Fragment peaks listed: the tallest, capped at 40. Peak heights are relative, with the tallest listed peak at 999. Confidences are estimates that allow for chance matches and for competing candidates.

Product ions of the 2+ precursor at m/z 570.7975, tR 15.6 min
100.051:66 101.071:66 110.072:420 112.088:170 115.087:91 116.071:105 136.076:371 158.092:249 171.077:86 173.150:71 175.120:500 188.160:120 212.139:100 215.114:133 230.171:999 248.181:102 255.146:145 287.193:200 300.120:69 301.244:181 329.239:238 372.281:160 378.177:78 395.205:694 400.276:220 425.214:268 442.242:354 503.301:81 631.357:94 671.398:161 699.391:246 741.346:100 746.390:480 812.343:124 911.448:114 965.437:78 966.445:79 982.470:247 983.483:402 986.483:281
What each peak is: 230.17: whole tag, 395.21: y3+, 175.12: y1+, 746.39: b5+, 136.08: immonium Y, 158.09: y1-NH3+, 329.24: b1+, 301.24: a1+, 112.09: immonium R-NH3, 215.11: y2-NH3+, 631.36: b4+, 503.30: b3+, 378.18: y3-NH3+, 101.07: immonium Q
Putative IDs:
* [TMT6plex]-VSSQDYGR (99%)
Modified residues: a TMT 6/10/11-plex tag on the N-terminus
Molecular formula: C45[13C]4H78N13[15N]O17
Monoisotopic mass: 1139.5774 Da
Explained intensity: 50%
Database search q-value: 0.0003
Species: Homo sapiens
Order not shown by the fragments: Y6-G7

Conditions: The origin of the sample is Homo sapiens. Enzyme: trypsin. Acquired on Q Exactive with HCD.